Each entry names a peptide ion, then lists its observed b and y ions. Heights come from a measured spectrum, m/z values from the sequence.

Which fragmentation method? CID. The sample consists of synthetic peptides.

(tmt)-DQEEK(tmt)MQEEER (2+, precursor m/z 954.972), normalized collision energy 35
304.1616  10 [y2]
345.1971  9 [b1]
433.2041  5 [y3]
473.2557  6 [b2]
544.8030  4 [b5++]
562.2467  3 [y4]
589.8055  3 [y7++]
602.2983  17 [b3]
610.3233  2 [b6++]
654.3268  15 [y8++]
674.3526  5 [b7++]
690.3053  4 [y5]
718.8481  3 [y9++]
731.3409  14 [b4]
738.8739  6 [b8++]
782.8774  100 [y10++]
803.3951  9 [b9++]
821.3458  8 [y6]
867.9164  23 [b10++]
1088.5988  6 [b5]
1178.6036  17 [y7]
1219.6393  4 [b6]
1307.6462  14 [y8]
1347.6979  4 [b7]
1476.7405  8 [b8]
1564.7474  7 [y10]
1605.7831  13 [b9]
1734.8257  15 [b10]

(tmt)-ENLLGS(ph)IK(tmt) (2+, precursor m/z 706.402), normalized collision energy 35
357.1935  2 [y4++]
359.2128  22 [b1]
376.2757  89 [y1]
413.7355  4 [y5++]
470.2775  2 [y6++]
473.2557  27 [b2]
489.3598  100 [y2]
527.2990  4 [y7++]
586.3398  42 [b3]
699.4238  26 [b4]
713.3796  2 [y4]
756.4453  23 [b5]
826.4637  41 [y5]
923.4437  7 [b6]
939.5477  25 [y6]
1036.5277  12 [b7]
1053.5907  11 [y7]

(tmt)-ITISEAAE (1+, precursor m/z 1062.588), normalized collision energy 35
343.2543  9 [b1]
444.3019  16 [b2]
557.3860  23 [b3]
644.4180  21 [b4]
720.3410  3 [y7]
773.4606  66 [b5]
844.4977  100 [b6]
915.5349  88 [b7]

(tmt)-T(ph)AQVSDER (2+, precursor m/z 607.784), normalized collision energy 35
175.1190  6 [y1]
303.1481  1 [y5++]
304.1616  100 [y2]
411.1842  13 [b1]
419.1885  2 [y3]
482.2213  2 [b2]
506.2205  9 [y4]
709.3483  11 [b4]
733.3475  5 [y6]
796.3804  1 [b5]
804.3846  24 [y7]
911.4073  78 [b6]
1040.4498  8 [b7]

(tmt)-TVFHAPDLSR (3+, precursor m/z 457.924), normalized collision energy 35
175.1190  2 [y1]
294.1610  12 [y5++]
329.6796  4 [y6++]
357.7104  100 [b4++]
375.2350  9 [y3]
393.2290  50 [b5++]
398.2090  5 [y7++]
430.2863  5 [b2]
441.7554  2 [b6++]
490.2620  5 [y4]
499.2689  7 [b7++]
555.8109  2 [b8++]
577.3547  26 [b3]
587.3148  71 [y5]
599.3269  3 [b9++]
658.3519  15 [y6]
714.4136  4 [b4]
785.4507  3 [b5]

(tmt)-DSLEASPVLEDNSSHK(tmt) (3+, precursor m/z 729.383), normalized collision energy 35
257.1710  12 [y2++]
300.6870  12 [y3++]
344.2030  12 [y4++]
345.1971  16 [b1]
376.2757  72 [y1]
401.2245  32 [y5++]
432.2292  12 [b2]
458.7379  28 [y6++]
513.3347  60 [y2]
523.2592  12 [y7++]
545.3132  16 [b3]
579.8013  40 [y8++]
600.3667  48 [y3]
629.3354  12 [y9++]
674.3558  44 [b4]
677.8618  52 [y10++]
687.3987  56 [y4]
721.3779  20 [y11++]
745.3929  48 [b5]
756.8964  24 [y12++]
801.4417  20 [y5]
821.4177  4 [y13++]
832.4250  100 [b6]
905.9365  36 [b15++]
916.4686  48 [y6]
921.4758  20 [y15++]
1028.5461  68 [b8]
1045.5111  32 [y7]
1141.6302  28 [b9]
1158.5952  20 [y8]
1270.6729  12 [b10]
1354.7164  4 [y10]
1385.6997  20 [b11]
1586.7747  4 [b13]

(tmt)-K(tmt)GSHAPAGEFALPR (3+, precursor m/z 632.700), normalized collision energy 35
272.1717  4 [y2]
322.7284  3 [b2++]
366.2444  8 [b3++]
385.2558  2 [y3]
430.7349  2 [y8++]
434.7739  92 [b4++]
456.2929  50 [y4]
470.2924  100 [b5++]
479.2613  14 [y9++]
514.7798  2 [y10++]
518.8188  3 [b6++]
554.3374  10 [b7++]
582.8481  11 [b8++]
587.4281  5 [b1]
603.3613  26 [y5]
626.8253  4 [y12++]
644.4496  3 [b2]
647.3694  18 [b9++]
655.3360  1 [y13++]
720.9036  10 [b10++]
731.4816  5 [b3]
732.4039  3 [y6]
756.4222  15 [b11++]
789.4254  11 [y7]
812.9642  21 [b12++]
860.4625  10 [y8]
861.4906  9 [b13++]
868.5405  12 [b4]
939.5776  12 [b5]
957.5153  86 [y9]
1028.5524  14 [y10]
1165.6113  1 [y11]
1309.6648  1 [y13]

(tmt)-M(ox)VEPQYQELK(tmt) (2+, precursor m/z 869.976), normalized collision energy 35
376.2757  14 [y1]
489.3598  29 [y2]
605.3166  43 [b3]
618.4024  14 [y3]
632.3428  43 [y8++]
830.4280  14 [b5]
1134.6356  100 [y7]
1263.6782  14 [y8]
1362.7467  14 [y9]
1363.6765  14 [b9]

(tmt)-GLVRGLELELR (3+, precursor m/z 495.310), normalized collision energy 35
175.1190  6 [y1]
287.1917  1 [b1]
288.2030  60 [y2]
328.2263  8 [b4++]
356.7370  2 [b5++]
400.2757  6 [b2]
413.2790  2 [b6++]
417.2456  3 [y3]
477.8003  16 [b7++]
499.3441  3 [b3]
530.3297  10 [y4]
534.3423  12 [b8++]
542.8273  2 [y9++]
598.8636  100 [b9++]
599.3693  96 [y10++]
655.4453  19 [b4]
659.3723  5 [y5]
772.4564  1 [y6]
829.4778  6 [y7]